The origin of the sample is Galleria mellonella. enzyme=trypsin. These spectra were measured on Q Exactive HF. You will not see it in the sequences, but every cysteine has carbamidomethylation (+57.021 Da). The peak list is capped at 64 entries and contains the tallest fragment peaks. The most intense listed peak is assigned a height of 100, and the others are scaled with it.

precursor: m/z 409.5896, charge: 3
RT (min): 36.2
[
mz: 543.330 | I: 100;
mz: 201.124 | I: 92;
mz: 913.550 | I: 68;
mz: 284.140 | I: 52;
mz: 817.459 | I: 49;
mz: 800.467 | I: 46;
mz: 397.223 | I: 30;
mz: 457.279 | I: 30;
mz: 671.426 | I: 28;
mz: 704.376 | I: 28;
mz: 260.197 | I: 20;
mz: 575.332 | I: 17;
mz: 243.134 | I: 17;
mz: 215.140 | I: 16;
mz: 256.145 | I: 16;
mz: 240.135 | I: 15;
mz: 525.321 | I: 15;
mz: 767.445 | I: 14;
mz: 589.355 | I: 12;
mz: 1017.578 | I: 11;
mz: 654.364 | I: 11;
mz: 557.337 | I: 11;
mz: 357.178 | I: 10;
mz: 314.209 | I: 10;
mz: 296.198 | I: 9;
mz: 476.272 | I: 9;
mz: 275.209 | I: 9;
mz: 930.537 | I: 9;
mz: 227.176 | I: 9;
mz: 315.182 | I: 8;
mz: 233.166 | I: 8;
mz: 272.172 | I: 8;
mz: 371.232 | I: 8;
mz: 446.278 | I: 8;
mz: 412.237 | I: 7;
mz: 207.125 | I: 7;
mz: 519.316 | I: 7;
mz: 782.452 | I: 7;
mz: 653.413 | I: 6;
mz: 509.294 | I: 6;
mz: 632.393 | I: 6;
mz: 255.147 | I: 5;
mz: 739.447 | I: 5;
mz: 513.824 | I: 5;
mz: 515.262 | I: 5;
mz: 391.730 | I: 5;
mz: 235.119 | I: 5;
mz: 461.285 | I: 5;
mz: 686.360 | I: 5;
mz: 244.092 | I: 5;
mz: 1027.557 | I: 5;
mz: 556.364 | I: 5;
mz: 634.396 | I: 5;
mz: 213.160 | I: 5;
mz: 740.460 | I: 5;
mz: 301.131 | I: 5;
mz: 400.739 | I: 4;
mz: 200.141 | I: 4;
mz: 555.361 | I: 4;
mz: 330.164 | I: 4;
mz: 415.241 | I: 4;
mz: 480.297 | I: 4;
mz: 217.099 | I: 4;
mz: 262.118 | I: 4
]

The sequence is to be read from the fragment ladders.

A precursor at m/z 409.5896 with charge 3+ means a neutral mass of 1225.747 Da.

Starting from water plus a proton (19.018), the y series reads from the C-terminus:
y2 260.197: +241.179 = perhaps K + L/I (order unknown)
y3 446.278: +186.081 = W
y4 543.330: +97.052 = P
y5 671.426: +128.096 = K
y6 800.467: +129.041 = E
y7 913.550: +113.083 = L/I
From the final y ion to the whole peptide (MH+): 313.20 = a gap of unknown composition

From the N-terminus, the b series, with one proton (1.007) as its origin:
b2 201.124: +200.117 = perhaps L/I + S, or T + V (order unknown)
b3 314.209: +113.085 = L/I

Partial sequence: <200.117>LLEKPW<241.179>. L stands for leucine or isoleucine, which have the same mass.

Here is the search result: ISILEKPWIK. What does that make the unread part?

200.117 Da is IS, whose residues add up to 200.116.
241.179 Da is IK, whose residues add up to 241.179.
The whole peptide comes to 1225.743 Da, against 1225.747 measured.

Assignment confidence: 0.99
Interpreted peaks: 543.33 [y4], 201.12 [b2], 913.55 [y7], 284.14 [PW internal], 800.47 [y6], 397.22 [PWI internal], 457.28 [y7^2], 671.43 [y5], 260.20 [y2], 243.13 [LE internal], 215.14 [LE-CO internal], 256.15 [PW-CO internal], 525.32 [y4-H2O], 557.34 [y9^2], 314.21 [b3], 296.20 [b3-H2O], 227.18 [IL internal], 272.17 [y4^2], 371.23 [LEK internal], 446.28 [y3], 412.24 [KPW internal], 782.45 [y6-H2O], 513.82 [y8^2], 391.73 [y6-H2O^2], 400.74 [y6^2]